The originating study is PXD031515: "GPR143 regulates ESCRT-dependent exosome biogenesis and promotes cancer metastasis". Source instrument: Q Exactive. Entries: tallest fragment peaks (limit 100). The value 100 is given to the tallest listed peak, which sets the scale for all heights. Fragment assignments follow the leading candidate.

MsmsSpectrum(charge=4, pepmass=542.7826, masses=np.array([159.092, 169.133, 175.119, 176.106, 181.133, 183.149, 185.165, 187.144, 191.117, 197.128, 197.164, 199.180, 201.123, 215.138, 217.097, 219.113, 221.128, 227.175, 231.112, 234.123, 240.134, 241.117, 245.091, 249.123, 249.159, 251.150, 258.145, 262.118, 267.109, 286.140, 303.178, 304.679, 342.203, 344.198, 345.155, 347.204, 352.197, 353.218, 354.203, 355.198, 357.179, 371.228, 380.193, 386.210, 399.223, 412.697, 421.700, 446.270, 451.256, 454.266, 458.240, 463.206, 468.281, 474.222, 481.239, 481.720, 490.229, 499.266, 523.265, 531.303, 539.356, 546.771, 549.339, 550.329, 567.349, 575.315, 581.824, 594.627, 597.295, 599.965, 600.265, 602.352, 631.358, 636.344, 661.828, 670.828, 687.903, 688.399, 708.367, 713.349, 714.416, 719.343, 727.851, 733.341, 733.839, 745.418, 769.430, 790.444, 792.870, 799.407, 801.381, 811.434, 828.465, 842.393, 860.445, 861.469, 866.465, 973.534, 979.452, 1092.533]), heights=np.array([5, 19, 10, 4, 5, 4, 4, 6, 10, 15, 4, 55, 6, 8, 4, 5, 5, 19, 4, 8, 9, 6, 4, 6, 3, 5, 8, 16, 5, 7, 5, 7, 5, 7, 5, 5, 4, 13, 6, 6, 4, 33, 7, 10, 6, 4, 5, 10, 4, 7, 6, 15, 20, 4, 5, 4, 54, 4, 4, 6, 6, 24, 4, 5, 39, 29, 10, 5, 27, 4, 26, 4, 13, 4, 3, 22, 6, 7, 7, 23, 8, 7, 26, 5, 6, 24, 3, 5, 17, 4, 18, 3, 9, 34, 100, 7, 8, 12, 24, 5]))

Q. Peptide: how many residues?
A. Peptide length = 17 residues.

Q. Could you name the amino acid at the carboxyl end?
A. Arginine (R).

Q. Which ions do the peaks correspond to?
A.
169.13  int. PV-CO
175.12  y1
187.14  int. TI-CO
197.13  int. PV
215.14  int. TI
221.13  int. FT-CO
231.11  int. FT-H2O
234.12  int. FN-CO
240.13  b2-H2O
241.12  b2-NH3
249.12  int. FT
251.15  int. IH
258.15  b2
262.12  int. FN
267.11  int. HE
303.18  y2
344.20  int. PVF
352.20  int. TIH
353.22  b3-H2O
354.20  b3-NH3
357.18  y5 2+
371.23  b3
380.19  int. IHE
412.70  y6-H2O 2+
421.70  y6 2+
451.26  b4-NH3
458.24  int. PVFN
463.21  y3
468.28  b4
481.24  int. TIHE
481.72  y7-NH3 2+
490.23  y7 2+
499.27  int. FTIH
539.36  a5
546.77  y8 2+
549.34  b5-H2O
567.35  b5
597.30  y9 2+
599.97  y14 3+
600.27  y4
661.83  y10-H2O 2+
670.83  y10 2+
713.35  y5
714.42  b6
719.34  y11-NH3 2+
727.85  y11 2+
792.87  y12-NH3 2+
801.38  y12 2+
811.43  b7-NH3
828.47  b7
842.39  y6
979.45  y7
1092.53  y8

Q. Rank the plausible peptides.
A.
  KEIPVFNFTIHEIHC(+57.02)QR, firm, 99%

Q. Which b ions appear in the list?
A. b2, b3, b4, b5, b6 and b7.

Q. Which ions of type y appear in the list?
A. y1, y2, y3, y4, y5, y6, y7, y8, y9, y10, y11, y12 and y14.